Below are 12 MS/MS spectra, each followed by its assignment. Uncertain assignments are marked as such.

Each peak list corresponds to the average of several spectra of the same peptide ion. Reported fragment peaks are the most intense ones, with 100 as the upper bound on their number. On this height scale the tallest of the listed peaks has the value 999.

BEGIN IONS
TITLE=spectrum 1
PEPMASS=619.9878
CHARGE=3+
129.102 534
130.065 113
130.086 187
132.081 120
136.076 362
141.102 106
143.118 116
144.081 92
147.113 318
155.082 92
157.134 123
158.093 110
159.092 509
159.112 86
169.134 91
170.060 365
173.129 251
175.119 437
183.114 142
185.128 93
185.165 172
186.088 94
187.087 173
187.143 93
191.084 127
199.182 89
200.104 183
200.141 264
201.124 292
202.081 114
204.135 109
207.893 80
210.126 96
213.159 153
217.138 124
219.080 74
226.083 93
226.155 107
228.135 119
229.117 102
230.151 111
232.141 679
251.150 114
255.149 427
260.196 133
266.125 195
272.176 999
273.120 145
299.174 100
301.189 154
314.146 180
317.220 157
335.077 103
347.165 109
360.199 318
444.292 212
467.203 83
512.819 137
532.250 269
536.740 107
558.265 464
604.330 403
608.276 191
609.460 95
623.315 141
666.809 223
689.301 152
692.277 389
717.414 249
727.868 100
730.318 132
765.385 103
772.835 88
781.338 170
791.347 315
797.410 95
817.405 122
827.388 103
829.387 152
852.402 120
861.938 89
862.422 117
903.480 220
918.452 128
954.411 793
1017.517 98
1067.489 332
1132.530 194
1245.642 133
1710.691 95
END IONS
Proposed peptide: LSNAQVIDVTKMPNN[+0.9840]GR, firm, 98%
Explained intensity: 23%
From protein: Transcription elongation factor GreA (greA, P0A6W5)
Organism: Escherichia coli
Peaks accounted for: y2 232.141, y5 558.265, y1 175.119, b2 201.124, a2 173.129, y10 1132.530, int NAQ 314.146, y6 689.301, int SNA 273.120, b2-H2O 183.114, y11 2+ 623.315, y11 1245.642, y8 918.452, y7 817.405, y1-NH3 158.093, y3 347.165, int AQV 299.174, y13-H2O 2+ 727.868, y9 1017.517

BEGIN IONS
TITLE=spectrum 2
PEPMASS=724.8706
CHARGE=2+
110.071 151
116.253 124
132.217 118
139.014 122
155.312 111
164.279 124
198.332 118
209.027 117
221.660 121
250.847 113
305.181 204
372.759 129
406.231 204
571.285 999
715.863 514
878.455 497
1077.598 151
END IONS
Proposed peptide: LREGN[+0.9840]SAGKETSAK, tentative, 60%
Peaks accounted for: b5 571.285, prec-H2O 2+ 715.863, y9 878.455, y3 305.181, y4 406.231

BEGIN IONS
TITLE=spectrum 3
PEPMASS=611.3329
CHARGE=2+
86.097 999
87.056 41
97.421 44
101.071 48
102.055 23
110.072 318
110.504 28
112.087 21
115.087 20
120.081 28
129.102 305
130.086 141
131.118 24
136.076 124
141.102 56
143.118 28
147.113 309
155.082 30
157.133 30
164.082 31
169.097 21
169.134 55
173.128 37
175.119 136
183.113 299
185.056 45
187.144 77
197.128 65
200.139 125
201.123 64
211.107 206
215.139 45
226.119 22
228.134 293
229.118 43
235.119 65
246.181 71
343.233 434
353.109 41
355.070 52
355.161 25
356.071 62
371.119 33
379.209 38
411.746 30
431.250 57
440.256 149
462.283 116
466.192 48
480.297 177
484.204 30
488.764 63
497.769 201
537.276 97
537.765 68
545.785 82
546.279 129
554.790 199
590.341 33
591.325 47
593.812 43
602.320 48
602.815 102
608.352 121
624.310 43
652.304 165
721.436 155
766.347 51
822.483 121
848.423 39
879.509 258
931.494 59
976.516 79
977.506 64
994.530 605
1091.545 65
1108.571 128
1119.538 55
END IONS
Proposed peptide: LNN[+0.9840]GTLQHPVK, firm, 99%
Explained intensity: 74%
From protein: Small ribosomal subunit protein uS5 (rpsE, P0A7W1)
Organism: Escherichia coli
Peaks accounted for: L/I immonium 86.097, y9 994.530, y3 343.233, H immonium 110.072, y1 147.113, y1-H2O 129.102, b2 228.134, y8 879.509, b2-NH3 211.107, y9 2+ 497.769, y10 2+ 554.790, y4 480.297, y6 721.436, y8 2+ 440.256, y1-NH3 130.086, y10-NH3 2+ 546.279, y10 1108.571, a2 200.139, y7 822.483, y5 608.352, y4-H2O 462.283, prec-NH3 2+ 602.815, y10-H2O 2+ 545.785, int TL-CO 187.144, y2 246.181, int PV 197.128, y10-NH3 1091.545, int HP 235.119, y9-NH3 977.506, y8-H2O 2+ 431.250, int PV-CO 169.134, Q immonium 101.071, y5-NH3 591.325, int TL 215.139, N immonium 87.056, int LQH 379.209, y7 2+ 411.746, b5-NH3 484.204

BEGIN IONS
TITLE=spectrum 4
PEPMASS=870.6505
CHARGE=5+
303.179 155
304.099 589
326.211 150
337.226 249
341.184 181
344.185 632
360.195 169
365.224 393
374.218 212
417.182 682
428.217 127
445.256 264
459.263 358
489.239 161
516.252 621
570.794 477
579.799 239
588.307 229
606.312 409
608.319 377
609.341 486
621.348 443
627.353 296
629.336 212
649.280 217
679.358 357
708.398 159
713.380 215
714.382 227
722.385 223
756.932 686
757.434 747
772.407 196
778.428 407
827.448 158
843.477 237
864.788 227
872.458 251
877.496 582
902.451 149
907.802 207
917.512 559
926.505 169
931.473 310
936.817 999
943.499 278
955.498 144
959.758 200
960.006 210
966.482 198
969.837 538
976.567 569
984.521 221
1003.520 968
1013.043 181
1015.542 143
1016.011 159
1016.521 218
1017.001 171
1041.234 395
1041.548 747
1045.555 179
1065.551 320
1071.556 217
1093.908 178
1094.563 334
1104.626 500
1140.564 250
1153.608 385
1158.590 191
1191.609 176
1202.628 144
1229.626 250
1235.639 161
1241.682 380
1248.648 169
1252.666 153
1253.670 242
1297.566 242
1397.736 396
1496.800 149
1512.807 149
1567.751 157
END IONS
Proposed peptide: [+42.0106]-MELVLKDAQSALTVSETTFGRDFNEALVHQVVVAYAAGAR, good, 85%
Explained intensity: 34%
From protein: Large ribosomal subunit protein uL4 (rplD, P60723)
Organism: Escherichia coli
Peaks accounted for: y26 3+ 936.817, y28 3+ 1003.520, y9 877.496, y10 976.567, y27 3+ 969.837, y11 1104.626, b10-NH3 2+ 570.794, y12 2+ 621.348, b11-NH3 2+ 606.312, y8 778.428, y12 1241.682, y6 608.319, y7 679.358, y5 445.256, b10-NH3 1140.564, y24 3+ 864.788, b13-NH3 2+ 713.380, y4 374.218, y25 3+ 907.802, y31 3+ 1093.908, y3 303.179, y19 2+ 1015.542, int NEAL 428.217

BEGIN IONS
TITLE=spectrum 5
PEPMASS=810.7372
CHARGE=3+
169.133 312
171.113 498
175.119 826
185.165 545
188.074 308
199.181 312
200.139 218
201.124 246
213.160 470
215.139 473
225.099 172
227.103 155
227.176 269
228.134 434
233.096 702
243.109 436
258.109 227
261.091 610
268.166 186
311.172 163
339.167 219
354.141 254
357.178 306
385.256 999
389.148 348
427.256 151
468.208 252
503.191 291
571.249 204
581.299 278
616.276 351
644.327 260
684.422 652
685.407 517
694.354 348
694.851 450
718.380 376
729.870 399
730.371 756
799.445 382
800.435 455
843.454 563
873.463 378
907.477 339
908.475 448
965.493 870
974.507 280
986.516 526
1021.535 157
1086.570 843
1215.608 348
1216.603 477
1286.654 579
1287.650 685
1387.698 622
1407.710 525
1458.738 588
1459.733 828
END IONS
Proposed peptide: MEQNLELLATAETWDN[+0.9840]GKPIR, good, 85%; MEQN[+0.9840]LELLATAETWDNGKPIR, speculative, 10%
These differ only in where the modification sits.
Explained intensity: 44%
From protein: Aldehyde dehydrogenase B (aldB, P37685)
Organism: Escherichia coli
Peaks accounted for under the best match: y3 385.256, y13 1459.733, y1 175.119, y13 2+ 730.371, a2 233.096, y11 1287.650, b2 261.091, y15 2+ 843.454, y8 986.516, y6 685.407, y10 1216.603, y7 800.435, y12 2+ 694.851, b5 616.276, b3 389.148, prec 2+ 1215.608, int NLE 357.178, b4 503.191, y11 2+ 644.327, int NLE-H2O 339.167, y18 2+ 1021.535, int ELLA 427.256

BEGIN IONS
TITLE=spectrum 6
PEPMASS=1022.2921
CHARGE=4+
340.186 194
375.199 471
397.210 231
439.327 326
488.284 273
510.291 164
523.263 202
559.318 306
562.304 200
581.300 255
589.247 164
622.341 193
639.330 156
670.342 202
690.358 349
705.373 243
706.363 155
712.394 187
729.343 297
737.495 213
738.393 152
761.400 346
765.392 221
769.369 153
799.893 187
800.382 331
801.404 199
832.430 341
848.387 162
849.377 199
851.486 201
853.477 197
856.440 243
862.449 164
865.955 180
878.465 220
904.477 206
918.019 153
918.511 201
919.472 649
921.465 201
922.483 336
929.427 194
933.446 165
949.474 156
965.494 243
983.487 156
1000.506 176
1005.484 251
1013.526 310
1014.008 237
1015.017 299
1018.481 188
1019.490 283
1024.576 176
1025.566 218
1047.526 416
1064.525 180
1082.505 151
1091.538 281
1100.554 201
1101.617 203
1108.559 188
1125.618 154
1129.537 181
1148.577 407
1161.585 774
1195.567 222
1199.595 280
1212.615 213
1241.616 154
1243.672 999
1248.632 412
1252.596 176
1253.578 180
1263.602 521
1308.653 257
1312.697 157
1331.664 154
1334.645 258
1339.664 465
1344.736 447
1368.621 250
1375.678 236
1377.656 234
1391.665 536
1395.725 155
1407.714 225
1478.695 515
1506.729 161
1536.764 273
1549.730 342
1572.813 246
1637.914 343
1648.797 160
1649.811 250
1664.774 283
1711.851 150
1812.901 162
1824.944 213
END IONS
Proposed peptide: LVLLVQAVN[+0.9840]PEFKADPVVDIYLVASGADTQSAAMALAER, firm, 99%
Explained intensity: 29%
From protein: Histidine--tRNA ligase (hisS, P60906)
Organism: Escherichia coli
Peaks accounted for: y9 919.472, y14 1391.665, y12 1263.602, y15 1478.695, y3 375.199, y10 1047.526, y11 1148.577, y6 690.358, y7 761.400, y16 1549.730, y8 832.430, b4 439.327, y5 559.318, y4 488.284, y13 1334.645, y26-H2O 2+ 1308.653, y17 iso1 1649.811, b7 737.495, y27 3+ 921.465, b17 2+ iso1 918.511, y17 1648.797, b17 2+ 918.019

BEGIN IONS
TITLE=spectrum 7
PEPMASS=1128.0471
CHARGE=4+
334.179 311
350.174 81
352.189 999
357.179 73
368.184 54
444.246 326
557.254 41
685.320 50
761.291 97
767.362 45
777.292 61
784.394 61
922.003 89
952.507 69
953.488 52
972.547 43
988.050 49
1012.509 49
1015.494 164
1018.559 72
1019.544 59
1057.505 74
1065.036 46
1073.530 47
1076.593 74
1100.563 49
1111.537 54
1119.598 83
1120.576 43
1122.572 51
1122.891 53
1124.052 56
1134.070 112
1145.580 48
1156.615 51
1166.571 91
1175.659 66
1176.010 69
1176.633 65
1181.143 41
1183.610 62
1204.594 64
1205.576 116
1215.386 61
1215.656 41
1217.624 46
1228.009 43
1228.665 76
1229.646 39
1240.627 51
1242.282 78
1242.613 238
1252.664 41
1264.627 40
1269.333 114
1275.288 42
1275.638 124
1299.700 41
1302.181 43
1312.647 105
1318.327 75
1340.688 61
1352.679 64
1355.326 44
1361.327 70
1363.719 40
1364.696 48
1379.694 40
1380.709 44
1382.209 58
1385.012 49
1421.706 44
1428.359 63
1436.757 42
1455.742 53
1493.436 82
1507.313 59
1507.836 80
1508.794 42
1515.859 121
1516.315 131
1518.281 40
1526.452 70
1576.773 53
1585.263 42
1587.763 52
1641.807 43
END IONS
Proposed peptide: LNEAEQVLDMFGDHFGLN[+0.9840]IVHVPAEDRFLSALAGENDPEAK, good, 85%
Explained intensity: 25%
From protein: GMP synthase [glutamine-hydrolyzing] (guaA, P04079)
Organism: Escherichia coli
Peaks accounted for: y4 444.246, y34 3+ 1242.613, y19 2+ 1015.494, y35 3+ 1275.638, y32 3+ 1166.571, y36 3+ 1318.327, b3 357.179, y37 3+ 1361.327, b7 784.394, y26 2+ 1382.209, y27 2+ 1455.742, y31 3+ 1122.891, b22 2+ 1240.627, b6 685.320, y38 3+ 1385.012, b9 1012.509, y20 2+ 1065.036, b33 3+ 1217.624, b7-NH3 767.362, b5 557.254

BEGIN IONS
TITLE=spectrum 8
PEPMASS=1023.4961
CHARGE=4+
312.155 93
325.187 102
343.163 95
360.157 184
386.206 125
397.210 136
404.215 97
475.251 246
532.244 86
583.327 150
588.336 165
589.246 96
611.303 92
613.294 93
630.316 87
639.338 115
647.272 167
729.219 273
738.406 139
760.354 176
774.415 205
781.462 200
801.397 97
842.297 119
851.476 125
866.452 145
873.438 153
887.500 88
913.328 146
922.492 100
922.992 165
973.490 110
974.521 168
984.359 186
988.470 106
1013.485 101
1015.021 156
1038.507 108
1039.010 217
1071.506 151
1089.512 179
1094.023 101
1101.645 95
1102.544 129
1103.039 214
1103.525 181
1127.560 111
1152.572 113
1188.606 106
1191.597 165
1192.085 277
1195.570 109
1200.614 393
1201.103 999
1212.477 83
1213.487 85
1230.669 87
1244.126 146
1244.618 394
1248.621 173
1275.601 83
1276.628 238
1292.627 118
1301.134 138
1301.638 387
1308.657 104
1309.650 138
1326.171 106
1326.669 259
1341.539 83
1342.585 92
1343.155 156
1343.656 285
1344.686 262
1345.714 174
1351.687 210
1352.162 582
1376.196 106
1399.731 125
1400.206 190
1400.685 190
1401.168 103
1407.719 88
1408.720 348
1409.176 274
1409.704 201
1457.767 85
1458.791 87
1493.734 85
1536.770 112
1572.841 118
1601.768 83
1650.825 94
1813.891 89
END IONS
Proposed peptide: MLDTADLLDTWLTN[+0.9840]SPVQMEDEQREALSLWLAEQK, good, 85%; MLDTADLLDTWLTNSPVQMEDEQ[+0.9840]REALSLWLAEQK, speculative, 10%
These differ only in where the modification sits.
Explained intensity: 51%
From protein: Uncharacterized protein YebG (yebG, P0ACY9)
Organism: Escherichia coli
Peaks accounted for under the best match: y20 2+ iso1 1201.103, y23 2+ 1352.162, y32 3+ 1244.618, y20 2+ 1200.614, y22 2+ 1301.638, y24 2+ 1408.720, y23-NH3 2+ 1343.656, y20-NH3 2+ 1192.085, y4 475.251, y17 2+ iso1 1039.010, y18 2+ iso1 1103.039, y6 774.415, y24-NH3 2+ 1400.206, b3 360.157, y18 2+ iso2 1103.525, b10 1089.512, b7 760.354, y8 974.521, b6 647.272, y20-H2O 2+ 1191.597, y5 588.336, y23-H2O 2+ 1343.155, b8 873.438, b10-H2O 1071.506, y21 2+ 1244.126, y18 2+ 1102.544, y3-H2O 386.206, y22-H2O 2+ 1292.627, y17 2+ 1038.507, b9 988.470, int PVQ 325.187, y18-NH3 2+ 1094.023, y3 404.215, y7 887.500, b5 532.244, b11 1275.601

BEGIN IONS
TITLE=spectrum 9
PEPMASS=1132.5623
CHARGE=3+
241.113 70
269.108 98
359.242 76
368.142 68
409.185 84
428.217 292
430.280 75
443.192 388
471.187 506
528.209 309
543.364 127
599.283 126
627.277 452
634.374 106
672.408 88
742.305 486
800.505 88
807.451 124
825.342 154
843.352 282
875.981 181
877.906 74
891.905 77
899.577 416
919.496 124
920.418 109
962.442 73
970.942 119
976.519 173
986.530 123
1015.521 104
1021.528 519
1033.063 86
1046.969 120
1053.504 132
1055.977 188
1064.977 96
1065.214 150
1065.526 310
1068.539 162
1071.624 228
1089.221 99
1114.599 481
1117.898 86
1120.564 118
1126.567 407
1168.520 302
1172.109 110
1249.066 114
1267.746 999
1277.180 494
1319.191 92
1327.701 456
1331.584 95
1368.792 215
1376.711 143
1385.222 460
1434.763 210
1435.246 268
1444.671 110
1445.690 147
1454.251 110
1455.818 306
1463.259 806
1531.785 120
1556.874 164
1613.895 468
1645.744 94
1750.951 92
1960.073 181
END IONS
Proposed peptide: MAMHGVDTPIDYLNSHGTSTPVGDVKELAAIR, firm, 99%
Explained intensity: 84%
From protein: 3-oxoacyl-[acyl-carrier-protein] synthase 1 (fabB, P0A953)
Organism: Escherichia coli
Peaks accounted for: y12 1267.746, y28 2+ 1463.259, y29 3+ 1021.528, b4 471.187, y24 2+ 1277.180, b7 742.305, y21 2+ 1114.599, y16 1613.895, y26 2+ 1385.222, y25 2+ 1327.701, b6 627.277, y8 899.577, prec-H2O 3+ 1126.567, a4 443.192, b5 528.209, y14 1455.818, b11 1168.520, b8 843.352, y10 1071.624, y13 1368.792, b20-H2O 2+ 1055.977, y17 2+ 875.981, y19 2+ 976.519, y15 1556.874, b8-H2O 825.342, y30 3+ 1065.214, b13 iso1 1445.690, y26-NH3 2+ 1376.711, y5 543.364, a6 599.283, y16 2+ 807.451, y18 2+ 919.496, y29 2+ 1531.785, b18 2+ 970.942, b24 2+ 1249.066, y28-H2O 2+ 1454.251, b13 1444.671, y22 2+ 1172.109, b17 2+ 920.418, y12 2+ 634.374, int MH 269.108, b20 2+ 1064.977, b12 1331.584, b15 1645.744, y25-NH3 2+ 1319.191, y17 1750.951, y7 800.505, y6 672.408, y20 2+ 1033.063, int HGVD 409.185, b16 2+ 891.905, y3 359.242, y4 430.280, int MH-CO 241.113

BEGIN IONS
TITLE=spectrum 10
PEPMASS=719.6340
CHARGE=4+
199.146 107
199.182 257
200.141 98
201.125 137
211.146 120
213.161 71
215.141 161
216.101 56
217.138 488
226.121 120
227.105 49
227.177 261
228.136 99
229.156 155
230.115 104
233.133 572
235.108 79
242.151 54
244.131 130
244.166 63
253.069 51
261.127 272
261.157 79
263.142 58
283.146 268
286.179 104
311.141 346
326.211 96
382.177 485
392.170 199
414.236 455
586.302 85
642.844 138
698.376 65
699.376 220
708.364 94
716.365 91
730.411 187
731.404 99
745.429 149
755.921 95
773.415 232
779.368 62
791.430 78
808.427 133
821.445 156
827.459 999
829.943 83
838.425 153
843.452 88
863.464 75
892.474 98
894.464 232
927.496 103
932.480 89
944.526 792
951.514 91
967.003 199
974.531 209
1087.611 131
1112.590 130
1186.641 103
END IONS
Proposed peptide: M[+15.9949]IMLFTNSHTIRDVILFPAMRPQK, fair, 75%; MIM[+15.9949]LFTNSHTIRDVILFPAMRPQK, speculative, 15%
These differ only in where the modification sits.
From protein: Lysine--tRNA ligase, heat inducible (lysU, P0A8N5)
Organism: Escherichia coli
Peaks accounted for under the best match: y7 827.459, a2 233.133, y7 2+ 414.236, b2 261.127, y12-NH3 2+ 699.376, y8 974.531, b3 392.170, y6 730.411, b14 2+ 838.425, y9 1087.611, y19 2+ 1112.590, y6 iso1 731.404, b16 2+ 951.514

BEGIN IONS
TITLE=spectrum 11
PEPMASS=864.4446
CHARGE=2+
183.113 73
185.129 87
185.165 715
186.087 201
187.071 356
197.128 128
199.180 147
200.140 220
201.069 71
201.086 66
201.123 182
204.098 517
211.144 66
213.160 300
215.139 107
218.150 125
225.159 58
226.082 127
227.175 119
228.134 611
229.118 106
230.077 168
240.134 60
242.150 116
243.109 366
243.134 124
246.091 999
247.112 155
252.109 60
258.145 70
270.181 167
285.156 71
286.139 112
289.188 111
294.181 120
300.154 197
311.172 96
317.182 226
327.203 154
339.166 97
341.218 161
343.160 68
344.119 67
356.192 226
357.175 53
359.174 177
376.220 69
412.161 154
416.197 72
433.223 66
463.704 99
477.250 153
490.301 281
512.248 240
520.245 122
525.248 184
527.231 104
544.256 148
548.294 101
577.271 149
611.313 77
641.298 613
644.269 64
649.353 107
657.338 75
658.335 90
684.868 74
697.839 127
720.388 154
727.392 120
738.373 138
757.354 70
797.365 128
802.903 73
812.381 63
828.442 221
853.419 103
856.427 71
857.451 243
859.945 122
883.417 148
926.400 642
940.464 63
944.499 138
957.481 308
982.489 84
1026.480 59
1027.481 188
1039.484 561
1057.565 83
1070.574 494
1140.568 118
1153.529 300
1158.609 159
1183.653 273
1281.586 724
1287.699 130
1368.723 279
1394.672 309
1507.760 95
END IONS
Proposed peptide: MN[+0.9840]IGQILETHLGMAAK, good, 95%
Explained intensity: 19%
From protein: DNA-directed RNA polymerase subunit beta (rpoB, P0A8V2)
Organism: Escherichia coli
Peaks accounted for: b6-NH3 641.298, y10 1070.574, y9 957.481, y13 1368.723, y11 1183.653, y8 828.442, y2-H2O 200.140, y2-NH3 201.123, y5 477.250, b8-NH3 883.417, y2 218.150, y7 727.392, y3 289.188, b5-H2O 527.231, y13 2+ 684.868, y9-NH3 940.464

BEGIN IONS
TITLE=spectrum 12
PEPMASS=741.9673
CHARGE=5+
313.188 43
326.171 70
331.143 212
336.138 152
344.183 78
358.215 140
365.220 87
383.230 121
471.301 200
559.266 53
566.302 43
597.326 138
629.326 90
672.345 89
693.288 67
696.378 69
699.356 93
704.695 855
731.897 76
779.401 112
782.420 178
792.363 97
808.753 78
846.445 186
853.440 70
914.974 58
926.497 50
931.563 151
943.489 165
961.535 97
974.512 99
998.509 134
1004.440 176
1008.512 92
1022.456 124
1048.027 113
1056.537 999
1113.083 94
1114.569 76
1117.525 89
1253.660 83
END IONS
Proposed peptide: MGFIEDVETIM[+15.9949]AQIPEGHQTALFSATMPEAIRR, good, 90%
Explained intensity: 68%
From protein: ATP-dependent RNA helicase DeaD (deaD, P0A9P6)
Organism: Escherichia coli
Peaks accounted for: y19 2+ 1056.537, y19 3+ 704.695, y15 2+ 846.445, y14 2+ 782.420, b9-H2O 1004.440, y17 2+ 943.489, b3 336.138, b9 1022.456, y19-NH3 2+ 1048.027, b7 792.363, y20 2+ 1113.083, y17 3+ 629.326, y18 3+ 672.345, b10-H2O 1117.525, int ETI 344.183, y22 3+ 808.753, y13 2+ 731.897, y10-NH3 1114.569, int ETI-H2O 326.171, y12 2+ 696.378, b6 693.288, y16 2+ 914.974, y10 2+ 566.302, int AQI 313.188

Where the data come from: The sample originates from Escherichia coli. The fragments were produced by HCD.